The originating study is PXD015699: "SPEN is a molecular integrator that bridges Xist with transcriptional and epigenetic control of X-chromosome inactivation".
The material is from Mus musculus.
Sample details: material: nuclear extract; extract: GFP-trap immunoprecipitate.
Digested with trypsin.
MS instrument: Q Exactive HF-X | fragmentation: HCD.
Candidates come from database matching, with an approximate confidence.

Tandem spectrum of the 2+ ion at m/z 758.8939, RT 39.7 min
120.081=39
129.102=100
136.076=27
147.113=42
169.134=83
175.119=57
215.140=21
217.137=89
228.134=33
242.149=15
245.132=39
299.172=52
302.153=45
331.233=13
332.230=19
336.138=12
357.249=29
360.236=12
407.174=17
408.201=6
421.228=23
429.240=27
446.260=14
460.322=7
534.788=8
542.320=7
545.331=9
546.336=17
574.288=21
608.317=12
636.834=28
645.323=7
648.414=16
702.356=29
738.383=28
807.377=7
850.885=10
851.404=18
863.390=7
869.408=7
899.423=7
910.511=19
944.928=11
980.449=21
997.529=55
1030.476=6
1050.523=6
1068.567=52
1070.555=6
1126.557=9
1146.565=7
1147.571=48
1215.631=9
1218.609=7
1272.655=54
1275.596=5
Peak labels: {"147.11": "y1", "332.23": "y3", "460.32": "y4", "910.51": "y8", "997.53": "y9", "1068.57": "y10", "534.79": "y10^2", "1215.63": "y11", "608.32": "y11^2", "1272.66": "y12", "636.83": "y12^2", "702.36": "y13^2", "245.13": "b2", "302.15": "b3", "129.10": "y1-18", "217.14": "a2", "336.14": "int(MGF)", "407.17": "int(MGFA)", "120.08": "immonium F"}
Candidate sequences:
  LMGFASFDSTKGKK | 99%
Molecular formula: C68H109N17O20S | Monoisotopic mass: 1515.7755 Da | Protein match: U4/U6.U5 small nuclear ribonucleoprotein 27 kDa protein (Snrnp27, Q8K194) | Position in protein: 106-119 | Precursor neutral mass: 1515.773 Da